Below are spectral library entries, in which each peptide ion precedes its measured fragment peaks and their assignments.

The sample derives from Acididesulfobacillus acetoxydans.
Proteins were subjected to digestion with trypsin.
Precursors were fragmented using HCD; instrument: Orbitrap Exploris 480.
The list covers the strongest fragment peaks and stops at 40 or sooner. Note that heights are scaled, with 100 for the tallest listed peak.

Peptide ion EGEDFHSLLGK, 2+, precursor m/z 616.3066
102.056   19 <a1>
110.072   21 <H immonium>
120.081   24 <F immonium>
129.103   95 <y1-H2O>
130.087   21 <y1-NH3>
136.077   13
147.114   42 <y1>
175.120   20
185.167   12
186.125   20 <y2-H2O>
204.135   73 <y2>
233.167   17
243.137   12
245.116   12
261.158   32
317.220   22 <y3>
374.242   42
401.237   13 <y7 2+>
413.135   12 <b4-H2O>
458.753   11 <y8 2+>
500.283   22
502.232   12
517.338   32 <y5>
551.784   22 <y10 2+>
588.276   13
588.379   12
598.287   15
599.354   14
607.298   100 <precursor-H2O 2+>
654.398   31 <y6>
697.259   16 <b6-H2O>
784.288   18 <b7-H2O>
801.462   20 <y7>
879.366   17
897.381   24 <b8-H2O>
916.500   20 <y8>
971.531   13
997.633   19
1010.462   14 <b9-H2O>
1019.463   13
ID confidence: 99%